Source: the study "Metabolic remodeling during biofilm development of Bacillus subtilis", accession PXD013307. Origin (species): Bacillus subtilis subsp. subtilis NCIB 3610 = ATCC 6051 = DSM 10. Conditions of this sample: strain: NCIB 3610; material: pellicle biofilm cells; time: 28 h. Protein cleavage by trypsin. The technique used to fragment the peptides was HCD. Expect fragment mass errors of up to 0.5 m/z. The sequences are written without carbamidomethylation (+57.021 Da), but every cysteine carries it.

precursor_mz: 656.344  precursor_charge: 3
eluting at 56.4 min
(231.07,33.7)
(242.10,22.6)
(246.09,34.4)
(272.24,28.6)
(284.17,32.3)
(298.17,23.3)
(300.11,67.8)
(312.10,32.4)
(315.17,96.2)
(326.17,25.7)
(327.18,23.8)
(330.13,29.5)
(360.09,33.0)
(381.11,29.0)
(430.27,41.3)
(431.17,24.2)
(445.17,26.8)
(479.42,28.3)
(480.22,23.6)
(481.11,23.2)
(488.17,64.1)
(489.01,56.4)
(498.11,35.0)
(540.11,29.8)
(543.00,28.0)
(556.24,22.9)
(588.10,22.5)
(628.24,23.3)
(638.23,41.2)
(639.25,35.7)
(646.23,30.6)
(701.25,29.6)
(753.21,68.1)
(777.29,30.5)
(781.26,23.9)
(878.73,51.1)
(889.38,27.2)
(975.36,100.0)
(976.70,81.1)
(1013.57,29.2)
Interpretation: ESISVLYTVPTMTDALAR (highly likely, 90%)
Matched intensity: 29%
Cleavages seen: 7 of 17
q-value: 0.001
Protein: Uncharacterized acyl--CoA ligase YhfT (yhfT, O07619)
Residues: 229-246
Organism: Bacillus subtilis
Assignments: y2 at 246.09; b3-H2O at 312.10; b3 at 330.13; y4 at 430.27; y9-H2O^2+ at 479.42; y9^2+ at 488.17; y11^2+ at 588.10; y6-H2O at 628.24; y6 at 646.23; y7 at 777.29; y9 at 975.36